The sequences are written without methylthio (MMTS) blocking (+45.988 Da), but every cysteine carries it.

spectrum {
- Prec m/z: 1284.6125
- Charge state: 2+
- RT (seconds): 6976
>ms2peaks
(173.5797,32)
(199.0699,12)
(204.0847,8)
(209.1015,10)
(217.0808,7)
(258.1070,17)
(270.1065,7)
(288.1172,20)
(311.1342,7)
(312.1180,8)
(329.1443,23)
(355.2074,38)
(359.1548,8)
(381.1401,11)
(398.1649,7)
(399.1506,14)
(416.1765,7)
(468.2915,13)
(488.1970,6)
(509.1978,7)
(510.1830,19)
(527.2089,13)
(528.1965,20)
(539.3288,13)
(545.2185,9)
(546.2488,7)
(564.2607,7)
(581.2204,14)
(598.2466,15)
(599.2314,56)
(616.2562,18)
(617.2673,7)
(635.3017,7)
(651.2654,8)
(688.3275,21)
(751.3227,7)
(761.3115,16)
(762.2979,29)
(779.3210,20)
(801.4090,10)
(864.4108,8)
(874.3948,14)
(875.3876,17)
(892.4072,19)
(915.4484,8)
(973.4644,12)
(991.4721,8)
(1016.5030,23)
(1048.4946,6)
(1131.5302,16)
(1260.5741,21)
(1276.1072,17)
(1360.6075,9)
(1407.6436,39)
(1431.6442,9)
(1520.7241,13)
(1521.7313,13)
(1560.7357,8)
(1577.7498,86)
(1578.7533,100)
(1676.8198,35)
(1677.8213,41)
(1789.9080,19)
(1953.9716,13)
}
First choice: QEASEAYLVGLFEDTNLCAIHAK - 0.99
Chemical formula: C112H174N28O37S2
Order taken from the database: Q1-E2, H21-K23
Annotated peaks: 1578.75 [y14 isotope], 1577.75 [y14], 599.23 [b6-NH3], 1677.82 [y15 isotope], 1407.64 [y12], 355.21 [y3], 1676.82 [y15], 762.30 [b7-NH3], 1016.50 [y9], 329.14 [b3], 1260.57 [y11], 688.33 [y6], 779.32 [b7], 288.12 [int EAS], 528.20 [b5-NH3], 1789.91 [y16], 892.41 [b8], 616.26 [b6], 875.39 [b8-NH3], 258.11 [b2], 1276.11 [p-NH3++], 1131.53 [y10], 761.31 [b7-H2O], 598.25 [b6-H2O], 399.15 [b4-NH3], 874.39 [b8-H2O], 1521.73 [y13 isotope], 468.29 [y4], 539.33 [y5], 1520.72 [y13], 527.21 [b5-H2O], 199.07 [int SE-H2O], 973.46 [b9-H2O], 801.41 [y7], 209.10 [int HA], 545.22 [b5], 359.15 [int ASEA], 991.47 [b9], 312.12 [b3-NH3], 1560.74 [y14-NH3], 915.45 [y8], 864.41 [a8], 398.16 [b4-H2O], 311.13 [b3-H2O], 217.08 [int SE], 270.11 [int EAS-H2O], 416.18 [b4], 751.32 [a7], 1048.49 [b10]

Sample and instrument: This one is from Mus musculus. enzyme=trypsin. Precursors were fragmented using HCD; instrument: Orbitrap Fusion ETD.